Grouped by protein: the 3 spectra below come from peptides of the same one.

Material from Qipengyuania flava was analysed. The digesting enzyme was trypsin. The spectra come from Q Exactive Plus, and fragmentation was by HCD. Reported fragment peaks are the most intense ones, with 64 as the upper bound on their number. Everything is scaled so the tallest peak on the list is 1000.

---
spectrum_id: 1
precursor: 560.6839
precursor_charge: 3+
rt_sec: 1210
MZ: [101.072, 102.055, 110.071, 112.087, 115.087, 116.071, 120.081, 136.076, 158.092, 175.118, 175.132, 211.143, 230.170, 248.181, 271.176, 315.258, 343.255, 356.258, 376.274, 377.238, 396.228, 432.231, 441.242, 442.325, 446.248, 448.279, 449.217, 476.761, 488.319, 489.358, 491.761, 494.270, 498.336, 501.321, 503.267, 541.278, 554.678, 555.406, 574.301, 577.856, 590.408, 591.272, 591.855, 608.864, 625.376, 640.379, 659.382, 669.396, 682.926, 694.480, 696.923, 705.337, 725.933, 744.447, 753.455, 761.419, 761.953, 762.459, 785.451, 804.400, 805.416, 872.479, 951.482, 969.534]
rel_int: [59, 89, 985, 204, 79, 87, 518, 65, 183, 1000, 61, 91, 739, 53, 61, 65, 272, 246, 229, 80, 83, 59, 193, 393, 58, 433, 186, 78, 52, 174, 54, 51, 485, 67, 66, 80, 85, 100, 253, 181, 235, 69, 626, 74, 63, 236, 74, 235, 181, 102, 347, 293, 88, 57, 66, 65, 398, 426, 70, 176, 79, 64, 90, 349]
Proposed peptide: [+229.1629]-LVIRPSGTEPLIR [99%]
Fragment assignments: imm E (102.06), imm R-NH3 (112.09), y1-NH3 (158.09), y1 (175.12), int PL (211.14), cleaved tag (230.17), y2-NH3 (271.18), a1 (315.26), b1 (343.26), b4^2 (356.26), b2 (442.33), y9-NH3^2 (476.76), y4 (498.34), p-H2O^3 (554.68), b3 (555.41), b9^2 (591.86), b10^2 (640.38), y12^2 (669.40), b4-NH3 (694.48), b11^2 (696.92), b12^2 (753.46), y7 (785.45), y8 (872.48), y9 (969.53)

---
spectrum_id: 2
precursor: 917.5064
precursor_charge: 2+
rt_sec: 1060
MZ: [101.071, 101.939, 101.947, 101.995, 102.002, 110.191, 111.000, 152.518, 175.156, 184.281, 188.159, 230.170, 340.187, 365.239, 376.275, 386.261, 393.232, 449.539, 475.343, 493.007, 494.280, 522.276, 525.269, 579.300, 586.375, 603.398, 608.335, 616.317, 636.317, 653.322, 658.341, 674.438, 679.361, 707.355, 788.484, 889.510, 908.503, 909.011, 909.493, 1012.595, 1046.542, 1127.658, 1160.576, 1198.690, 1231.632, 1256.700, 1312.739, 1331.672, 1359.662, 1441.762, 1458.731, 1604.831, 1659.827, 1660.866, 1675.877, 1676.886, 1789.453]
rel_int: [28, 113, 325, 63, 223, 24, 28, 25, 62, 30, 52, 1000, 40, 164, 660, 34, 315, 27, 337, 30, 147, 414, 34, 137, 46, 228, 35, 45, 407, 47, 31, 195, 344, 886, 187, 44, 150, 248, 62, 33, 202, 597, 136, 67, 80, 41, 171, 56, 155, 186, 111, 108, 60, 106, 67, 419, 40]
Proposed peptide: [+229.1629]-YEGGAPLENAQVK[+229.1629] [99%]
Fragment assignments: imm Q (101.07), cleaved tag (230.17), int PLE (340.19), a1 (365.24), y1 (376.28), b1 (393.23), y2 (475.34), a2 (494.28), b2 (522.28), int PLENA (525.27), b3 (579.30), y3-NH3 (586.38), y3 (603.40), b4 (636.32), int PLENAQ (653.32), y4 (674.44), a5 (679.36), b5 (707.36), y5 (788.48), p-H2O^2 (908.50), p-H2O^2 13C (909.01), y7-H2O (1012.60), b8 (1046.54), y8 (1127.66), b9 (1160.58), y9 (1198.69), b10 (1231.63), y11 (1312.74), a11 (1331.67), b11 (1359.66), y12 (1441.76), b12 (1458.73)

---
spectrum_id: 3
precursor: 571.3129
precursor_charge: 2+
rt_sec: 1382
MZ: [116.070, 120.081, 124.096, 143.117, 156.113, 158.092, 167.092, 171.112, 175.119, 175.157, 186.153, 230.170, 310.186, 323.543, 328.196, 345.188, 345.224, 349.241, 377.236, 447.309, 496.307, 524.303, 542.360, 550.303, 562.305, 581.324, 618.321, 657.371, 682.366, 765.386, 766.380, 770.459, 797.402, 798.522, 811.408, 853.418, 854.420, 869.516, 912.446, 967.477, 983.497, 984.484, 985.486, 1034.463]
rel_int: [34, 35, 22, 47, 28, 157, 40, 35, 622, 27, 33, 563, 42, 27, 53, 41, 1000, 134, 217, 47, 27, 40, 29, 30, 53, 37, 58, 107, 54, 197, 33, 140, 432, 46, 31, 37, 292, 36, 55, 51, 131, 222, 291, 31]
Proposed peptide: [+229.1629]-FFGTDGIR [99%]
Fragment assignments: imm F (120.08), int GI-CO (143.12), y1-NH3 (158.09), int GI (171.11), y1 (175.12), cleaved tag (230.17), y3-NH3 (328.20), y3 (345.22), a1 (349.24), b1 (377.24), a2 (496.31), b2 (524.30), p-H2O^2 (562.31), b3 (581.32), y6 (618.32), b4 (682.37), y7 (765.39), b5 (797.40), b6 (854.42)

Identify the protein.
Phosphoglucosamine mutase (glmM, A0A5P6NEL9).

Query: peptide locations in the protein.
FFGTDGIR (5-12), YEGGAPLENAQVK (379-391), LVIRPSGTEPLIR (407-419).

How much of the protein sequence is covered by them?
The protein has 445 residues and they cover 34 of them (8%).